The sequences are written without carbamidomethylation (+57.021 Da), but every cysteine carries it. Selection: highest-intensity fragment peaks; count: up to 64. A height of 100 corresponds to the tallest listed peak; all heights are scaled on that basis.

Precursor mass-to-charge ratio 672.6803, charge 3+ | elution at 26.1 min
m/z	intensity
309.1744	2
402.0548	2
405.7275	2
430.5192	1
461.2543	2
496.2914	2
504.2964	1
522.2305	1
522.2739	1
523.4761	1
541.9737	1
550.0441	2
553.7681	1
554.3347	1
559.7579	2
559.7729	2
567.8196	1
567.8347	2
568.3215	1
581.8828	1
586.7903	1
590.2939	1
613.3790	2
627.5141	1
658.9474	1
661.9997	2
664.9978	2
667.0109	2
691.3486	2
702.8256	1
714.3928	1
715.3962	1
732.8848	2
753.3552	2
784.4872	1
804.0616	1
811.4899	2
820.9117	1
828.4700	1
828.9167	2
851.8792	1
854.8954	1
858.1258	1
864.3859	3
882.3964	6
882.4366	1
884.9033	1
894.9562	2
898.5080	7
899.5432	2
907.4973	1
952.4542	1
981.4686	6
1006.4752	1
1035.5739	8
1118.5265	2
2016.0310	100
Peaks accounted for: y4 (461.25) | y5 +E (590.29) | y6 +Y (753.36) | y7 +E (882.40) | y8 +V (981.47) | y9 +H (1118.53) | y9 2+ (559.76) | y12 2+ +NTA (702.83) | y16 2+ (894.96) | b9 (898.51) | b10 +H (1035.57) | b11 2+ +V (567.82) | b15 2+ (828.92) | y7-H2O (864.39) | b8-NH3 2+ (405.73) | prec-NH3 3+ (667.01) | prec (2016.03) | b11 2+ iso1 (568.32)
Potential peptides: {"ARGITINTAHVEYETANR": "almost certain, 99%"}
Mods: none
Elemental formula: C85H138N28O29
Precursor error: +0.3 ppm
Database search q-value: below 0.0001
From protein: Elongation factor Tu (tufA, Q99QM0)
Organism: Caulobacter vibrioides
Residues the ladder does not order: A1-R2, G3-I6, N7-A9, A16-R18

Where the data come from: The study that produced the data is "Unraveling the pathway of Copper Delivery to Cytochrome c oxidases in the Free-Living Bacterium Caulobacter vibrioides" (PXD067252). The sample analysed here came from Caulobacter vibrioides NA1000. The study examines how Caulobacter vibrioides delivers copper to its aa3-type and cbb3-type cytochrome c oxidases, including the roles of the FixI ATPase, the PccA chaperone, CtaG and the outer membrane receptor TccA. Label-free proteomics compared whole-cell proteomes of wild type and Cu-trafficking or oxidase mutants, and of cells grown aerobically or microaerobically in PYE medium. Conditions of this sample: strain: NA1000; material: whole cells. Proteolysis: trypsin. Instrument for these spectra: timsTOF Pro.